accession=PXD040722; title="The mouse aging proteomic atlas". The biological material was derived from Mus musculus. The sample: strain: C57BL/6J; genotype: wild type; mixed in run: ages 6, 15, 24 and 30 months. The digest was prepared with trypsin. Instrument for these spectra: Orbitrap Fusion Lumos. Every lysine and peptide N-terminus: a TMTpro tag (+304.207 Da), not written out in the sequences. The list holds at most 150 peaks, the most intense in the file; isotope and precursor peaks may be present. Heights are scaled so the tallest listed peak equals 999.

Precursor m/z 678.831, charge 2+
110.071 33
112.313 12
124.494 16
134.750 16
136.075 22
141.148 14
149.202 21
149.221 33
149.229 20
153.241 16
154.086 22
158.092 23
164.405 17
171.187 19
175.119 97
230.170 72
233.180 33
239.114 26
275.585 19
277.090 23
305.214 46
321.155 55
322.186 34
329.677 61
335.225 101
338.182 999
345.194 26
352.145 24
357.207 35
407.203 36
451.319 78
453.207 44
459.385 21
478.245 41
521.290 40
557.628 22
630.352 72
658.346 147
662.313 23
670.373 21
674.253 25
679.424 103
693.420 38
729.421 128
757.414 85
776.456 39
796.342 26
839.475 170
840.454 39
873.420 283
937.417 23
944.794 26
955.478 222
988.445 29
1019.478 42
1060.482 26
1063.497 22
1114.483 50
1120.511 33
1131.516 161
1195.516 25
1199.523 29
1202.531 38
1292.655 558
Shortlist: {"DTHVM[Oxidation]DYR": 0.99}
Formula: C51[13C]7H90N14[15N]2O19S; Monoisotopic mass: 1355.6464 Da; Explained intensity: 51%; Backbone bonds with an ion: 7 of 7; From protein: Proteasome activator complex subunit 2 (Psme2, P97372); Location: 181-188; Organism: Mus musculus
Fragment annotation:
- 110.071: immonium H
- 136.075: immonium Y
- 158.092: y1-NH3
- 175.119: y1
- 305.214: cleaved tag
- 321.155: y2-NH3
- 338.182: y2
- 453.207: y3
- 521.290: b2
- 630.352: a3
- 658.346: b3
- 729.421: a4
- 757.414: b4
- 840.454: b5-CH4SO
- 873.420: y7-CH4SO
- 937.417: y7
- 955.478: b6-CH4SO
- 1019.478: b6